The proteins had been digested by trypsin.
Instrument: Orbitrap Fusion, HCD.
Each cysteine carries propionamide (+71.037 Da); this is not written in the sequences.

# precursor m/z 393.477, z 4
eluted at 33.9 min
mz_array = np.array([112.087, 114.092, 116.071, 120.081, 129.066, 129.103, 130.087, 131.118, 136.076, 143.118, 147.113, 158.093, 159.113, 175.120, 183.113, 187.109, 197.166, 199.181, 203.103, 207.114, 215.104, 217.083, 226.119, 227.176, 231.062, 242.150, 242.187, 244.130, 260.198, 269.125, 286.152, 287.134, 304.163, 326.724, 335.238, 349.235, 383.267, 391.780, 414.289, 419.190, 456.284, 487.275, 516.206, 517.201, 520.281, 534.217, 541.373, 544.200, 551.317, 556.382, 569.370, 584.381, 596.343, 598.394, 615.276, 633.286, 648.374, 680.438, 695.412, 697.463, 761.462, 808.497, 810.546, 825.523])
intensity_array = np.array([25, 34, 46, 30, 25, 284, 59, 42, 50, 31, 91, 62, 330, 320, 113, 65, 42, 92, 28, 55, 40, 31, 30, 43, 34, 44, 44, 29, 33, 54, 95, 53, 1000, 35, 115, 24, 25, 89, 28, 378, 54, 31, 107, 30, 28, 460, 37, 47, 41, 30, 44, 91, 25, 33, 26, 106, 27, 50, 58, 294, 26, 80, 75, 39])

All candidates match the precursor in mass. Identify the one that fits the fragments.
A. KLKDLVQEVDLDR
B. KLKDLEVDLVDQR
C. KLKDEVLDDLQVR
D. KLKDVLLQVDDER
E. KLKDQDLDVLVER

D
Matched ions (b and y): 6 for A, 3 for B, 2 for C, 10 for D and 3 for E.

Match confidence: 0.99
Ions assigned: 112.087 is imm R-NH3; 158.093 is y1-NH3; 175.120 is y1; 187.109 is int(DV-CO); 199.181 is int(LL-CO); 215.104 is int(DV); 227.176 is int(LL); 231.062 is int(DD); 242.150 is int(LQ); 242.187 is b2; 244.130 is int(KD); 286.152 is y2-H2O; 287.134 is y2-NH3; 304.163 is y2; 349.235 is b6^2; 419.190 is y3; 456.284 is int(LKDV); 516.206 is y4-H2O; 534.217 is y4; 556.382 is a5; 584.381 is b5; 615.276 is y5-H2O; 633.286 is y5; 680.438 is b6-NH3; 697.463 is b6; 810.546 is b7